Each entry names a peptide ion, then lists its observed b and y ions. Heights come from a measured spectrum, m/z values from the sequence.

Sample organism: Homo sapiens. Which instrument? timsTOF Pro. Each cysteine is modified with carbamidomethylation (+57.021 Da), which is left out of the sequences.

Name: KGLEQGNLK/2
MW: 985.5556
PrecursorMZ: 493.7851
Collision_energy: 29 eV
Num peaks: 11
299.21 38 b3
374.24 36 y3
428.25 58 b4
431.26 100 y4
556.31 58 b5
559.32 59 y5
688.36 37 y6
727.37 81 b7
801.45 35 y7
840.46 43 b8
858.47 59 y8

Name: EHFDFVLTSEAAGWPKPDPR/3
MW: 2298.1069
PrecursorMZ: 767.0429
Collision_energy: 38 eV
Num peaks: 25
267.11 28 b2
272.17 100 y2
414.18 33 b3
484.25 51 y4
495.24 34 b8²⁺
529.20 40 b4
638.80 64 b11²⁺
676.27 34 b5
706.35 49 y13²⁺
709.40 91 y6
775.34 30 b6
795.86 6 b14²⁺
812.43 45 y15²⁺
888.43 17 b7
943.48 36 y17²⁺
989.47 35 b8
1014.48 17 b18²⁺
1017.01 57 y18²⁺
1023.54 29 y9
1076.50 36 b9
1094.57 36 y10
1205.55 12 b10
1310.65 27 y12
1404.64 45 b13
1411.70 36 y13

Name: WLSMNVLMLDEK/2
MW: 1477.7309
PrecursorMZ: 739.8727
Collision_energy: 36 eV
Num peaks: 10
387.20 100 b3
391.18 30 y3
504.27 42 y4
635.31 50 y5
748.39 33 y6
847.46 37 y7
961.50 46 y8
1092.54 11 y9
1179.57 26 y10
1292.66 43 y11

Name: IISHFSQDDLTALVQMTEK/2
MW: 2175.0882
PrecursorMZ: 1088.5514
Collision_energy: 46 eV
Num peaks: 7
451.27 52 b4
598.33 83 b5
636.30 100 y5
685.37 93 b6
735.37 72 y6
848.45 60 y7
928.45 16 b8

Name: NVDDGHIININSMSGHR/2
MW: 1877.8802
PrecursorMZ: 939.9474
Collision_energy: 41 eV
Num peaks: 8
312.18 57 y2
638.25 54 b6
674.30 42 y6
751.34 94 b7
788.35 94 y7
864.42 100 b8
1128.56 59 y10
1241.64 32 y11

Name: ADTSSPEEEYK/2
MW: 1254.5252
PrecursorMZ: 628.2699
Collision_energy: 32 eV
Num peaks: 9
310.18 100 y2
462.18 27 b5
568.26 86 y4
794.36 62 y6
881.39 94 y7
946.36 34 b9
968.42 26 y8
1069.47 23 y9
1184.50 40 y10

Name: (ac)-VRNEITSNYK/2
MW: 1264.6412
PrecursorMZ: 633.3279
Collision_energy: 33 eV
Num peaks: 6
310.18 75 y2
511.25 100 y4
612.30 84 y5
654.36 98 b5
755.40 80 b6
956.48 96 b8